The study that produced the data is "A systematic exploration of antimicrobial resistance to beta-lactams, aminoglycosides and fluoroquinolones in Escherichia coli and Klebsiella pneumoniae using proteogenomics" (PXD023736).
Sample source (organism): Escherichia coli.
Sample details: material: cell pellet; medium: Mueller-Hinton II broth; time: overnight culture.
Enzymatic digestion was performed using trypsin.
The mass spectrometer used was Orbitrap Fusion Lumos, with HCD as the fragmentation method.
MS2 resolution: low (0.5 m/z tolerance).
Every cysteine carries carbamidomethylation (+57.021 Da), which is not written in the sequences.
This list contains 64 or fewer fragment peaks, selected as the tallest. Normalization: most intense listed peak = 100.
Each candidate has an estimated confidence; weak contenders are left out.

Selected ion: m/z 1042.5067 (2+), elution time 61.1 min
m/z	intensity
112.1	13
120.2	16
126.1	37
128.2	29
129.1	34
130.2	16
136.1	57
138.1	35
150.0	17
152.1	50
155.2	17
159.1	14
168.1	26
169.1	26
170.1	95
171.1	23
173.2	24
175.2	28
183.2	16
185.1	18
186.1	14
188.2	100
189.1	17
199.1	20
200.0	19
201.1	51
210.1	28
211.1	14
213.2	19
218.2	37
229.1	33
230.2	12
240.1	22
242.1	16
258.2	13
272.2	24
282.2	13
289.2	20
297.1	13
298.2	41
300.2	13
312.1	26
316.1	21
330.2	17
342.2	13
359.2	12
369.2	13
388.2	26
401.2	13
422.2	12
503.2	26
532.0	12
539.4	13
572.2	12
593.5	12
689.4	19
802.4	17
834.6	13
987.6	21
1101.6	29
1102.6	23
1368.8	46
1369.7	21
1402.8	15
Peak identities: 201.1 a2, 1368.8 y12, 298.2 b3-H2O, 229.1 b2, 1101.6 y9, 175.2 y1, 503.2 y4, 388.2 y3, 272.2 y2-NH3, 1102.6 y9 isotope, 316.1 b3, 1369.7 y12 isotope, 987.6 y8, 289.2 y2, 689.4 y5, 802.4 y6, 159.1 imm. W, 401.2 a4
What it could be:
1. DISLGDDPGINGQLWDVNR (99%)
Theoretical neutral mass: 2082.9970 Da
Precursor error: +0.9 ppm
Explained intensity: 30%
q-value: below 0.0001
Protein: Cell division protein FtsP (ftsP, P26648)
Taxon: Escherichia coli
Observed mass: 2082.999 Da